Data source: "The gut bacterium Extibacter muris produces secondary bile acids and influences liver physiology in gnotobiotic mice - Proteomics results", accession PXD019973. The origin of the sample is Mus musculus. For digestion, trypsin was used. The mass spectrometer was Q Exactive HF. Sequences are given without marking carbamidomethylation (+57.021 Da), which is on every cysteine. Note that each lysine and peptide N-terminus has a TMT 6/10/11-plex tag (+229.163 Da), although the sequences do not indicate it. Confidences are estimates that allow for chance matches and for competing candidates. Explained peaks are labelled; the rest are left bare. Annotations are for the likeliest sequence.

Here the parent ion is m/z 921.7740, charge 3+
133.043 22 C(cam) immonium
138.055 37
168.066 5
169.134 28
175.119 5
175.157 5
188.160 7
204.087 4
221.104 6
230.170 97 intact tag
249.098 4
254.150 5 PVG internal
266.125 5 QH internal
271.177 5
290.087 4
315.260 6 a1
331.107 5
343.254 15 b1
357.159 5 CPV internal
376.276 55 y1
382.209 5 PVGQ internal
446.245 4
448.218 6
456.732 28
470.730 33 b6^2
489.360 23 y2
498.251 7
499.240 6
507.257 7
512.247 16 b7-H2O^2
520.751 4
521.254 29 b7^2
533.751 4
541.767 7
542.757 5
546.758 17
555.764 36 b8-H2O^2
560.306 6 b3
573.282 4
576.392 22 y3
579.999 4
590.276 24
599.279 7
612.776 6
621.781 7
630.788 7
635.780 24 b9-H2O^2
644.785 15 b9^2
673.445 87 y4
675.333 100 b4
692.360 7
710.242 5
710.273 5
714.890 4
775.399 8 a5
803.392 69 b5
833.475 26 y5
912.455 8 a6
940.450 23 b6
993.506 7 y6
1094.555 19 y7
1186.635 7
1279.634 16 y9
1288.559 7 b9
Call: IGCDQHTSCPVGQTCCPSLK (confidence 0.99)
Calculated monoisotopic mass: 2762.3014 Da
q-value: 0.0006
Precursor neutral mass: 2762.300 Da
Cleavage: one end was not made by the enzyme
Order not fixed by the main ion series: G2-C3, S8-C9, P10-V11, G12-Q13